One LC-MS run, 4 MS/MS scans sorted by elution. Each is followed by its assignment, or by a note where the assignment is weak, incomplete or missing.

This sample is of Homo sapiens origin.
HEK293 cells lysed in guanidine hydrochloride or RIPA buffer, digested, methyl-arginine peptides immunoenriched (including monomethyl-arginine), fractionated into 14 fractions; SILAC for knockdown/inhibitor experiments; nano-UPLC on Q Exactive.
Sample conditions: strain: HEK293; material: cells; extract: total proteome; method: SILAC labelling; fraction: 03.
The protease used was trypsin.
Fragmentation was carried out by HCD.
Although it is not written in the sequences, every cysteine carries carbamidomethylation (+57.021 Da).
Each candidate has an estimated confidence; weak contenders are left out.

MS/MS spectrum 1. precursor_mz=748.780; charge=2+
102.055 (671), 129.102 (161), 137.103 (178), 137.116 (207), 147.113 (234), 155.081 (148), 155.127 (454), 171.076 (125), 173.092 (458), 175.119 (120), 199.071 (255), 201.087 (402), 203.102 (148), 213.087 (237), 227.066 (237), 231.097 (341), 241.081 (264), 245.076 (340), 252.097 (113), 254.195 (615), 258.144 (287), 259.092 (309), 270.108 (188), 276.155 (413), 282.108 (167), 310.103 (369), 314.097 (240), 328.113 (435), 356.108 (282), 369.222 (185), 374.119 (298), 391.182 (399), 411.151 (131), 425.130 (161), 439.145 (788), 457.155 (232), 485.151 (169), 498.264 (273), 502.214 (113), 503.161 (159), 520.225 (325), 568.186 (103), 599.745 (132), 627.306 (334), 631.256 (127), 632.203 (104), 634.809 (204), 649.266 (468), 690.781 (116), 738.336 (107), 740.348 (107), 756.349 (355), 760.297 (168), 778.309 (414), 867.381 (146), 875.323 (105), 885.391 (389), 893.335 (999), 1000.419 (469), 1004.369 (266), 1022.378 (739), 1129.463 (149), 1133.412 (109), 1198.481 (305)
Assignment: Q[Deamidated]DTEEDEEEDEK
Assignment confidence: 0.75
Other contenders: QDTEEDEEEDEK via the M+1 peak [0.15]
What each peak is, taking the likeliest candidate: a1 102.055 | y1-H2O 129.102 | y1 147.113 | b2-H2O 227.066 | b2 245.076 | y2-H2O 258.144 | y2 276.155 | b3-H2O 328.113 | int(EED-H2O) 356.108 | int(EED) 374.119 | y3 391.182 | b4-H2O 457.155 | y4-H2O 502.214 | int(EEDE) 503.161 | y4 520.225 | y5-H2O 631.256 | y5 649.266 | y6-H2O 760.297 | y6 778.309 | y7-H2O 875.323 | y7 893.335 | y8-H2O 1004.369 | y8 1022.378 | y9-H2O 1133.412

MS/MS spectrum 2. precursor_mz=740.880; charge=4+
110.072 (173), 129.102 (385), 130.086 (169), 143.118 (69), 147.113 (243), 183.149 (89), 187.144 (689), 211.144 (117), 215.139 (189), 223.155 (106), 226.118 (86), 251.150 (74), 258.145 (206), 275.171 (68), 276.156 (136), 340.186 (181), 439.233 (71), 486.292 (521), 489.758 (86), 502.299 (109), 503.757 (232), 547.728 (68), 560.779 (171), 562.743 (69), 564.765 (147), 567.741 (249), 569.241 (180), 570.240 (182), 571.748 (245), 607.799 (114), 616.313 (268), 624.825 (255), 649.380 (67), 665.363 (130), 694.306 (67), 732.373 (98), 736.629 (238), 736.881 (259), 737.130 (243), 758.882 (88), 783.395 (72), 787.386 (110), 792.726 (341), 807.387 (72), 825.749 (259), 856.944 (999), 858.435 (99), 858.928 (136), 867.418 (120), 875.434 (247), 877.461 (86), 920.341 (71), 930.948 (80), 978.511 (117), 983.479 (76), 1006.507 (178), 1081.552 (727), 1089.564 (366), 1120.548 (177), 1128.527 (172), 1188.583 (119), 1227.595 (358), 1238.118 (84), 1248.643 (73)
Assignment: HIRLENNENKPVTNSRDTQEVPLEK
Assignment confidence: 0.90
Mods: none | Residues whose order the peaks leave open: H1-I2, R3-E5, P11-V12, T13-E20, P22-L23
What each peak is: H immonium 110.072 | y1-H2O 129.102 | y1-NH3 130.086 | y1 147.113 | int(PL-CO) 183.149 | int(PL) 211.144 | a2 223.155 | b2 251.150 | y2-H2O 258.145 | y2 276.156 | int(PLE) 340.186 | b7++ 439.233 | y4 486.292 | b8++ 503.757 | b9++ 560.779 | b10-NH3++ 616.313 | b10++ 624.825 | b5 649.380 | parent-NH3++++ 736.629 | parent-NH3++++ 13C 736.881 | parent-NH3++++ 13C2 737.130 | y13++ 758.882 | b20+++ 792.726 | b21+++ 825.749 | y15++ 856.944 | b7 877.461 | a8 978.511 | b8 1006.507 | b9 1120.548 | b20++ 1188.583 | b21++ 1238.118 | b10 1248.643

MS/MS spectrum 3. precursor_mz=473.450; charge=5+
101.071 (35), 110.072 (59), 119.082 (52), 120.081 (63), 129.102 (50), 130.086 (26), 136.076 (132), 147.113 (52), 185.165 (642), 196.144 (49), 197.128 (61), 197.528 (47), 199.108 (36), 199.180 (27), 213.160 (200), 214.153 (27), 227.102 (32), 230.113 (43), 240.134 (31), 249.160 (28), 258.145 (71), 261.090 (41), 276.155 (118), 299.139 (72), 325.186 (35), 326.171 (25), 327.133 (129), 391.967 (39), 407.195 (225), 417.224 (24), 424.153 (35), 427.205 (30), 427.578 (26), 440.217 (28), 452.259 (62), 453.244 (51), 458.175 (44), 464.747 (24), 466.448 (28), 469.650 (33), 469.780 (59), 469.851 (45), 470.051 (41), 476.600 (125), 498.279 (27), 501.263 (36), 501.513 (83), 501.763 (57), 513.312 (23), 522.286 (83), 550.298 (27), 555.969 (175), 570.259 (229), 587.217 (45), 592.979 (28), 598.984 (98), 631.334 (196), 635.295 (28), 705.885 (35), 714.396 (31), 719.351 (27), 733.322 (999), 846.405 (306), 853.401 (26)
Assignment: QLTQPETHFGREPAAAISRPR via the M+1 peak
Assignment confidence: 0.60
Other contenders: QLTQ[Deamidated]PETHFGREPAAAISRPR [0.20]; Q[Deamidated]LTQPETHFGREPAAAISRPR [0.05]
What each peak is, taking the likeliest candidate: a1 101.071 | H immonium 110.072 | F immonium 120.081 | a2 214.153 | int(PAA) 240.134 | b3-H2O 325.186 | b3-NH3 326.171 | y12+++ 427.578 | b4-H2O 453.244 | parent-H2O^5 469.650 | y9++ 469.780 | parent-NH3^5 469.851 | parent-NH3^5 13C 470.051 | y13+++ 476.600 | y4-NH3 498.279 | y14+++ 522.286 | b5-H2O 550.298 | y15+++ 555.969 | y16+++ 598.984 | y17+++ 631.334 | y13-NH3++ 705.885 | y13++ 714.396

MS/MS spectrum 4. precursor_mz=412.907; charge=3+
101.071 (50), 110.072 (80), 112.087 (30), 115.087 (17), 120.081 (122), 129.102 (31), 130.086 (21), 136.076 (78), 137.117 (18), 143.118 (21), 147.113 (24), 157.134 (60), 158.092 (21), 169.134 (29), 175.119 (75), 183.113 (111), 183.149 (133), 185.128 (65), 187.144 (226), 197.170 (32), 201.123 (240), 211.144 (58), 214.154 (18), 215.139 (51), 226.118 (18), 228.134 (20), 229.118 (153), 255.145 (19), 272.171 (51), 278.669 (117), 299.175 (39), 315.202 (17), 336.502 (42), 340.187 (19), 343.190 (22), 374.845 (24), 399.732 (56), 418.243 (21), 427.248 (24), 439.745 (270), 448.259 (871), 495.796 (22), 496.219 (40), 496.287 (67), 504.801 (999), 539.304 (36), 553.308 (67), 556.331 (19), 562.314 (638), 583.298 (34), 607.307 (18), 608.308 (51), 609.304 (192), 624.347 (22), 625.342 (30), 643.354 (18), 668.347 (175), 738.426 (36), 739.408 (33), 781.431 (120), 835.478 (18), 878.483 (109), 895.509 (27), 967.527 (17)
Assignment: LDLPIERQPR
Assignment confidence: 0.99
Mods: none | Residues whose order the peaks leave open: R7-Q8
What each peak is: Q immonium 101.071 | R-NH3 immonium 112.087 | y1-NH3 158.092 | y1 175.119 | int(LP-CO) 183.149 | a2 201.123 | int(LP) 211.144 | int(QP) 226.118 | b2 229.118 | y2-NH3 255.145 | y2 272.171 | y4++ 278.669 | y7+++ 299.175 | int(PIE) 340.187 | y5++ 343.190 | y6++ 399.732 | y7-NH3++ 439.745 | y7++ 448.259 | y8-H2O++ 495.796 | y8-NH3++ 496.287 | y8++ 504.801 | y4-NH3 539.304 | y9-H2O++ 553.308 | y4 556.331 | y9++ 562.314 | int(PIERQ) 624.347 | y5-NH3 668.347 | y6-NH3 781.431 | y7-NH3 878.483 | y7 895.509